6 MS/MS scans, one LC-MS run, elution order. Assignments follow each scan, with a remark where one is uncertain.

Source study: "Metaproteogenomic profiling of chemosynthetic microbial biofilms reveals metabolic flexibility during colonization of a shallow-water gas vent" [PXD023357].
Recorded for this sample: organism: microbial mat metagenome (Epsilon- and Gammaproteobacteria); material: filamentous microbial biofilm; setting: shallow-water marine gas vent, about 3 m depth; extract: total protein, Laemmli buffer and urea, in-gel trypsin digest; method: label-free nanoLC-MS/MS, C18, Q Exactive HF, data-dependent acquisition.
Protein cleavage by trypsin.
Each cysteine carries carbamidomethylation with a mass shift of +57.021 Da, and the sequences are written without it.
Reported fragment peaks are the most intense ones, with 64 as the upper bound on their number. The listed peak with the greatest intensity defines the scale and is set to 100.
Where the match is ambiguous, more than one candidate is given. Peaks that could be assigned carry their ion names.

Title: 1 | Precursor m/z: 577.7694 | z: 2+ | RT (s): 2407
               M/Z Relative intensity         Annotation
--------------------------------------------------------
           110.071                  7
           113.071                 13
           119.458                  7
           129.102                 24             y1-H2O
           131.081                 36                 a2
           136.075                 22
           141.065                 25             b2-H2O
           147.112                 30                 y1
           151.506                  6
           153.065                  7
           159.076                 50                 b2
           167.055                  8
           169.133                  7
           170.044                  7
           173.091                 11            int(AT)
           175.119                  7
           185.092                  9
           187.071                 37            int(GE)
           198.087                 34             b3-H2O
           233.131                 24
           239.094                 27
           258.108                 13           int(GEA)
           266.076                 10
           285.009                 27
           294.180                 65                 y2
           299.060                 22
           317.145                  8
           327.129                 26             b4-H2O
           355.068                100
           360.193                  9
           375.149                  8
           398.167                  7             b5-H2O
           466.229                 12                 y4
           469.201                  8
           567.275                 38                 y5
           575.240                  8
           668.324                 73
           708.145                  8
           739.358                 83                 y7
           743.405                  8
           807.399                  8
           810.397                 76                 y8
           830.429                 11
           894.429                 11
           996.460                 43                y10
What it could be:
1) GTGEATATGDFK | 95%

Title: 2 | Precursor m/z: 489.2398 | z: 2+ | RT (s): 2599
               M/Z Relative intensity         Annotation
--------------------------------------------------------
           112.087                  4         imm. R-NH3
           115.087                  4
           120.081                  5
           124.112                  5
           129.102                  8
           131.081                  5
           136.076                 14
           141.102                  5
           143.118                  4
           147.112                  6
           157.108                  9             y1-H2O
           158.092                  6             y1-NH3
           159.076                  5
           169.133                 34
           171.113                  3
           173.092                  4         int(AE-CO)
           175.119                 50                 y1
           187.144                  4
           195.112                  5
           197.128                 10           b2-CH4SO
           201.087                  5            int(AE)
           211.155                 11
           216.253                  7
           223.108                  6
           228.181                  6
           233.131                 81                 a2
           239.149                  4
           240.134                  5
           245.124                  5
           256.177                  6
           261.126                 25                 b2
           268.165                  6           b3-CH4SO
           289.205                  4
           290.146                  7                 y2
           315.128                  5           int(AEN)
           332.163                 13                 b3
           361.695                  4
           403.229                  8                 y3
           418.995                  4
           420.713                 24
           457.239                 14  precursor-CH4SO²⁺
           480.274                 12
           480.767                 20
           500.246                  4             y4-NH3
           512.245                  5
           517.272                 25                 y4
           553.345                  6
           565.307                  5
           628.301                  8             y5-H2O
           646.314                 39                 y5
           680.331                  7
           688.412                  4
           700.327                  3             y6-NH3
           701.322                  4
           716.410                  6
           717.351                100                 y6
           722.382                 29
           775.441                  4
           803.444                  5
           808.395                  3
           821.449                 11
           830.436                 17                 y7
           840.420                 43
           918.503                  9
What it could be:
1) M[Oxidation]LAENIDR | 99%

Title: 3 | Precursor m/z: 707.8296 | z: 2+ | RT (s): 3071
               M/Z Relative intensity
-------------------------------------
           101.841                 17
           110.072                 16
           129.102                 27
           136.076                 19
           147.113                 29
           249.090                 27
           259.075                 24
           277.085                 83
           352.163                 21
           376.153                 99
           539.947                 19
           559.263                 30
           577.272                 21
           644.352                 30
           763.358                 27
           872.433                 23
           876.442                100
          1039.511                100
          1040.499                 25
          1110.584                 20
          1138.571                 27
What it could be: unidentified

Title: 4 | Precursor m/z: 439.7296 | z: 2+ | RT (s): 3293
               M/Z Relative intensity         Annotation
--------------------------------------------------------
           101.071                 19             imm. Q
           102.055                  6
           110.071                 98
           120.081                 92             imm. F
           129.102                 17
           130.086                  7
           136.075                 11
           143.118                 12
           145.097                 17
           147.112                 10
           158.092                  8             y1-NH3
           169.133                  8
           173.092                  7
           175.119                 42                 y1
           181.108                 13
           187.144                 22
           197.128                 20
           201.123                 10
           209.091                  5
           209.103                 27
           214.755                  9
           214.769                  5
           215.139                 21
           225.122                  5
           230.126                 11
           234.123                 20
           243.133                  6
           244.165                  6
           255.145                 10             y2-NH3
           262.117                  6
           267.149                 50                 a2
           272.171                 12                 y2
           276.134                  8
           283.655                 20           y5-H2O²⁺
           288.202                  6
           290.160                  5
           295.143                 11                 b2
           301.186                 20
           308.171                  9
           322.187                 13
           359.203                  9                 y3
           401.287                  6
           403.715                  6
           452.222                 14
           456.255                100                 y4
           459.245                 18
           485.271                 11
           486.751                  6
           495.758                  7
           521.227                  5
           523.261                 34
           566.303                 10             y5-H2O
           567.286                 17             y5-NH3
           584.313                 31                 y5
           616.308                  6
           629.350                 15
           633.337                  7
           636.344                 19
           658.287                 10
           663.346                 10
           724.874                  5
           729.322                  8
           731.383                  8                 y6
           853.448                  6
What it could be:
1) FFQPSPR | 95%

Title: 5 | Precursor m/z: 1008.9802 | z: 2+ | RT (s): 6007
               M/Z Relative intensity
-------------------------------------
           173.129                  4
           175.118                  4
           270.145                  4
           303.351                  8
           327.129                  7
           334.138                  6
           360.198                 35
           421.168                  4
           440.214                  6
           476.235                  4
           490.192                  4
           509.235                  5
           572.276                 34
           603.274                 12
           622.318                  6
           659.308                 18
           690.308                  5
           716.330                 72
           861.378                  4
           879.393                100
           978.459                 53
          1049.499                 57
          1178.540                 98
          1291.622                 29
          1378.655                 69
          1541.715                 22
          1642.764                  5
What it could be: no confident match

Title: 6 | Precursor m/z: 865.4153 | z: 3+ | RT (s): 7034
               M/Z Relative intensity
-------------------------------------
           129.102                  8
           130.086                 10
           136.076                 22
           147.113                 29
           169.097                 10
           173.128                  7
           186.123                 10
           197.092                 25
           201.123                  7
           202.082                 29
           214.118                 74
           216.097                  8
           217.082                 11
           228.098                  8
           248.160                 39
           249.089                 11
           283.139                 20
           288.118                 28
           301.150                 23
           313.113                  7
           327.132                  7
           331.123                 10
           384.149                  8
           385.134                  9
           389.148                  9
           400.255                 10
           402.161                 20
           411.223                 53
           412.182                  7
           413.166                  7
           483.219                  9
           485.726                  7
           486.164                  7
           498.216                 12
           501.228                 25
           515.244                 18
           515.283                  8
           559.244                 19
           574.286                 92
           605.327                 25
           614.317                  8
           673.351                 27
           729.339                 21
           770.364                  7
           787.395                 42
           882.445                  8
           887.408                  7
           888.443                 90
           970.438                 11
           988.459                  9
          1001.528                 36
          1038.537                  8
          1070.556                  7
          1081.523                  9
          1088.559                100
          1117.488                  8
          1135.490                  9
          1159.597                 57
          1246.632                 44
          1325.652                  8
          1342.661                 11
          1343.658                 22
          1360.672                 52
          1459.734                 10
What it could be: none found